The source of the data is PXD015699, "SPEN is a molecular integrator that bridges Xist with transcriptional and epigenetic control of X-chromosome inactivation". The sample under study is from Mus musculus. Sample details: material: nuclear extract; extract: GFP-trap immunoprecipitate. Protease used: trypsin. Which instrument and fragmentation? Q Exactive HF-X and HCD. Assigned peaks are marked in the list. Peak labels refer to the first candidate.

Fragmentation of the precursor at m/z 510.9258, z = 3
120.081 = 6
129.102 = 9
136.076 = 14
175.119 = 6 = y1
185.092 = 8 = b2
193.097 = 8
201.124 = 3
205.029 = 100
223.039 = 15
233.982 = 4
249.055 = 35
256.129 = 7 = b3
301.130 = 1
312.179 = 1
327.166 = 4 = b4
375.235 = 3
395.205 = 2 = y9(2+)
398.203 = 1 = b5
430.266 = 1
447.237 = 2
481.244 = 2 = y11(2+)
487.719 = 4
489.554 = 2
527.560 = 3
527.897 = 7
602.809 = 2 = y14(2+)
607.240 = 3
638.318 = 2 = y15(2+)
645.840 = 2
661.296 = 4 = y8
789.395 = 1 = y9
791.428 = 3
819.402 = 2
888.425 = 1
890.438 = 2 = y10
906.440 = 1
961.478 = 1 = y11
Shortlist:
- [Acetyl]-AAAAATAATKGNGGGSGR: 0.99
Modified residues: acetylation on the N-terminus
Calculated monoisotopic mass: 1529.7546 Da
Error: +0.6 ppm
Share of listed intensity explained: 16%
Backbone bonds with an ion: 9 of 17
From protein: Very-long-chain (3R)-3-hydroxyacyl-CoA dehydratase 2 (Hacd2, Q9D3B1)
Taxon: Mus musculus
Neutral mass: 1529.756 Da